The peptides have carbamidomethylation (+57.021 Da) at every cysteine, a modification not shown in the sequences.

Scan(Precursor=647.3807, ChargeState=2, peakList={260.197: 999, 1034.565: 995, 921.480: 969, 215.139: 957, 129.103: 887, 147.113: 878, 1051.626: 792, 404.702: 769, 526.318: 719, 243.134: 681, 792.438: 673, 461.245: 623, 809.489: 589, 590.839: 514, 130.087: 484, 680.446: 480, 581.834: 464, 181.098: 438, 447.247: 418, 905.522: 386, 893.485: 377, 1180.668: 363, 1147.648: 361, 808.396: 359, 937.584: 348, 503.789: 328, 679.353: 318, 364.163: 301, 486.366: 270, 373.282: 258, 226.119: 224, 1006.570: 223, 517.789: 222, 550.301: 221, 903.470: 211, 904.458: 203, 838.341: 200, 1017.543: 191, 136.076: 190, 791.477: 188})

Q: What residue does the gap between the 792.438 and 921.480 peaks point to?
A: The gap is 129.042, which matches glutamate (E), residue mass 129.043.

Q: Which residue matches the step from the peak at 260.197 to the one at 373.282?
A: The two peaks differ by 113.085; this matches leucine or isoleucine (L/I), residue mass 113.084.

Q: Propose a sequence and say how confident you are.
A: KLT[Phospho]KQLEIIK [confident]

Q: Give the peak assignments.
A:
147.113: y1
260.197: y2
373.282: y3
679.353: b5
792.438: b6
921.480: b7
461.245: b7(2+)
1034.565: b8
517.789: b8(2+)
1147.648: b9
129.103: y1-18
130.087: y1-17
903.470: b7-18
904.458: b7-17
1017.543: b8-17
893.485: a7
1006.570: a8

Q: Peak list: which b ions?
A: b5, b6, b7, b8 and b9.